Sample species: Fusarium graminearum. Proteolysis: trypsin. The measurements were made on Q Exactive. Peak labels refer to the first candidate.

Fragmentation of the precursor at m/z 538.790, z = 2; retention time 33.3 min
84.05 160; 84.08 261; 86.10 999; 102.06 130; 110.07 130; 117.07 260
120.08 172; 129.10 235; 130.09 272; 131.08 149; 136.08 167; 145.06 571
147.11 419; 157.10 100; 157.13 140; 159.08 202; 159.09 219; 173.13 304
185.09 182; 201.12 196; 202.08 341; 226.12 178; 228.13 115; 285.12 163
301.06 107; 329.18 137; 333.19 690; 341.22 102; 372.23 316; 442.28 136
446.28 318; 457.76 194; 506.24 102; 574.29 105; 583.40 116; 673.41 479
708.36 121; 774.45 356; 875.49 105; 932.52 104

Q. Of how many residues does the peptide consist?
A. 11 residues long.

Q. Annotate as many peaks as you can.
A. y1 +K 147.11 | y2 +W 333.19 | y3 +I 446.28 | y6 +GAV 673.41 | y7 +T 774.45 | y9 +GT 932.52 | b2 +SG 145.06 | b3 +G 202.08 | y1-18 129.10 | y1-17 130.09 | y9-18^2+ 457.76 | b4-18 285.12 | a2 117.07 | internal-GT-28 131.08 | internal-GT 159.08 | internal-GAV 228.13 | internal-TGAV 329.18 | internal-GAVI 341.22 | imm(K-17) 84.08 | imm(L/I) 86.10 | imm(W) 159.09

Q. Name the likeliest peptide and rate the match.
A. SGGTTGAVIWK (prob. 99%)

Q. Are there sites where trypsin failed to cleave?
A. No missed sites.

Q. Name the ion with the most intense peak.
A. You are looking at imm(L/I) at m/z 86.10, which corresponds to the immonium ion of leucine or isoleucine.

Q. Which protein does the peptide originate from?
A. Diaminohydroxyphosphoribosylamino-pyrimidine deaminase (MDCFG202_LOCUS369359, A0A2H3FRC1, Gibberella zeae), residues 68 to 78; number of other genes with the same peptide: 1.